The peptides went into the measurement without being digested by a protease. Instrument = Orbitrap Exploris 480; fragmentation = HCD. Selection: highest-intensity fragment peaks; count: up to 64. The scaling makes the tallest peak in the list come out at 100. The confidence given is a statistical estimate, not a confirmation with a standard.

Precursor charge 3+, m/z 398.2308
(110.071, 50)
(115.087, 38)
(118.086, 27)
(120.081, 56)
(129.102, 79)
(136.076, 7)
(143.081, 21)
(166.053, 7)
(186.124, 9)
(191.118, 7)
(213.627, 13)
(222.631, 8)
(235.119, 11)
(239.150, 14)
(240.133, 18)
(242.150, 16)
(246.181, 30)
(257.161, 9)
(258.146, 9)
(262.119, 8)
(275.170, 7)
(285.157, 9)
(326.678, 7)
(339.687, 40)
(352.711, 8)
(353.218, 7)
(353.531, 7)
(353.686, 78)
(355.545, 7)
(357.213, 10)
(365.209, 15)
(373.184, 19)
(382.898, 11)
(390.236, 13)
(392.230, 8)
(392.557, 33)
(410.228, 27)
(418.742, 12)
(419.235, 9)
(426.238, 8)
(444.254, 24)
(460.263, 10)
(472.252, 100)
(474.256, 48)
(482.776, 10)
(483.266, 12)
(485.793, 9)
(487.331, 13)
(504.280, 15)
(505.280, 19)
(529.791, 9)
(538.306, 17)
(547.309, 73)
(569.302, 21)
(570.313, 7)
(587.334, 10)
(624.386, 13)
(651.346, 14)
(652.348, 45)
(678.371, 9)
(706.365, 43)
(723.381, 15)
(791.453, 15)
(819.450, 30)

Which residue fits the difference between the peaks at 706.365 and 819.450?
The peaks are 113.085 apart, matching leucine or isoleucine (L/I) with residue mass 113.084.

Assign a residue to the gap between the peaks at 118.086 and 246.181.
The gap amounts to 128.095; the matching residue is lysine (K) at residue mass 128.095.

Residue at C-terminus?
Valine, i.e. V.

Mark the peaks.
mz,ion
118.086,y1 +V
246.181,y2 +K
487.331,y4 +LQ
624.386,y5 +H
373.184,b3 +ERS
472.252,b4 +V
569.302,b5 +P
285.157,b5 2+
706.365,b6 +H
353.686,b6 2+
819.450,b7 +L
410.228,b7 2+
474.256,b8 2+ +Q
538.306,b9 2+ +K
357.213,y3-NH3
352.711,y6-NH3 2+
529.791,b9-NH3 2+
444.254,a4
678.371,a6
791.453,a7
392.230,prec-H2O 3+
392.557,prec-NH3 3+
235.119,internal PH
242.150,internal LQ
257.161,internal QK
110.071,imm H

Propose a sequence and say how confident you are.
ERSVPHLQKV [firm]

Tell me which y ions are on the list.
y1, y2, y4 and y5.

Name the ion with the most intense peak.
The ion b4 accounts for m/z 472.252: the first 4 residues (ERSV), charge 1+.